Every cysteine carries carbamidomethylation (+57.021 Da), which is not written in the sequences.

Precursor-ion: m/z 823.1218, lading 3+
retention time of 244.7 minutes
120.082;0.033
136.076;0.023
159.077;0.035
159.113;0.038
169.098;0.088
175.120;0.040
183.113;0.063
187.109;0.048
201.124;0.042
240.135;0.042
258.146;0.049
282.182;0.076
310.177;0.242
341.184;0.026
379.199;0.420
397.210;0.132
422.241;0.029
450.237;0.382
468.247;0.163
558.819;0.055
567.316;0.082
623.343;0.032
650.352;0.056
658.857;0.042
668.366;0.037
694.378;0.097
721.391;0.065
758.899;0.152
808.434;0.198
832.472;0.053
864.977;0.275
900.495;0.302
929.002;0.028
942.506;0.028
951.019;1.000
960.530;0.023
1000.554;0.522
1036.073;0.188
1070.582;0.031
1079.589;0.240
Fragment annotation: {"175.120": "y_1 +R", "832.472": "y_7", "960.530": "y_8 +Q", "558.819": "y_9^2 +R", "623.343": "y_10^2 +E", "658.857": "y_11^2 +A", "694.378": "y_12^2 +A", "758.899": "y_13^2 +E", "808.434": "y_14^2 +V", "864.977": "y_15^2 +L", "900.495": "y_16^2 +A", "951.019": "y_17^2 +T", "1000.554": "y_18^2 +V", "1036.073": "y_19^2 +A", "1079.589": "y_20^2 +S", "310.177": "b_3 +(pyro)-QVV", "397.210": "b_4 +S", "468.247": "b_5 +A", "567.316": "b_6 +V", "668.366": "b_7 +T", "1070.582": "y_20-H2O^2", "379.199": "b_4-H2O", "450.237": "b_5-H2O", "650.352": "b_7-H2O", "721.391": "b_8-H2O", "183.113": "a_2", "282.182": "a_3", "159.077": "int. SA", "159.113": "int. VS-CO", "169.098": "int. VS-H2O", "187.109": "int. VS", "201.124": "int. VT", "240.135": "int. VSA-H2O", "258.146": "int. VSA", "120.082": "Imm-F"}
Candidate: (pyro)-QVVSAVTALVEAAERQPLQATFR (confident, 99%)
Theoretical neutral mass: 2466.3231 Da
Error: +8.3 ppm
Share of listed intensity explained: 98%
Backbone bonds with an ion: 15 of 22
Order taken from the database: Q1-V3, P17-F22

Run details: Source species: Homo sapiens. The sample: material: cell line; clinical group: cervical cancer; strain: ME180C13. The peptide ions were fragmented by HCD.